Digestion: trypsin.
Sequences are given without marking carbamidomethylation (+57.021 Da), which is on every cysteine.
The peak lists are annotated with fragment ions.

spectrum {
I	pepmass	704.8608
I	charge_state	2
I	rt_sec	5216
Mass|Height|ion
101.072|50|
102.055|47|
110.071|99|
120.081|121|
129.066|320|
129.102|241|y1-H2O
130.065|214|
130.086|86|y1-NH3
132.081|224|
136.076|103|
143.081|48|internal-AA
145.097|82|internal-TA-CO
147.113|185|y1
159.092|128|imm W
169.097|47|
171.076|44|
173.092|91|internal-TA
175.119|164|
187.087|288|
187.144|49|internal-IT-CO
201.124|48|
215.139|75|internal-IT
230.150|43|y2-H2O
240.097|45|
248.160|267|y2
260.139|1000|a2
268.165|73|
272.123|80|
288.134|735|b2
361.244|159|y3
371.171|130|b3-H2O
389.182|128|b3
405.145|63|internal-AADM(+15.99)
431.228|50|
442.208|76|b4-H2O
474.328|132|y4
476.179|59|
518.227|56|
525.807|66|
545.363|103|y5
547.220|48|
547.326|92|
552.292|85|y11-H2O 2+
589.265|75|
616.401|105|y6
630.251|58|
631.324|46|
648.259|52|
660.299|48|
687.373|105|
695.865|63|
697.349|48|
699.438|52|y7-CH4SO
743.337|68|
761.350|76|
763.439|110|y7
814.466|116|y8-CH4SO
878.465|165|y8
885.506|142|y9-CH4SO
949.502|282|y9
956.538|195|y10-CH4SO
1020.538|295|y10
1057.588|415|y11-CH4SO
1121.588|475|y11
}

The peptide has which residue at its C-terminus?
Residue: lysine (K).

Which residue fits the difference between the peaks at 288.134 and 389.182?
The two peaks differ by 101.048; this matches threonine (T), residue mass 101.048.

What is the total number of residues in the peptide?
Number of residues: 13.

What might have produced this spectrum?
TWTAADM(+15.99)AALITK (secure)

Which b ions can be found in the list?
b2 and b3.

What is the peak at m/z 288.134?
mz=288.134; ion=b2; description=the first 2 residues (TW), charge 1+

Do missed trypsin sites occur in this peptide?
Missed cleavages: none.

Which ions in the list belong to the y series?
y1, y2, y3, y4, y5, y6, y7, y8, y9, y10 and y11.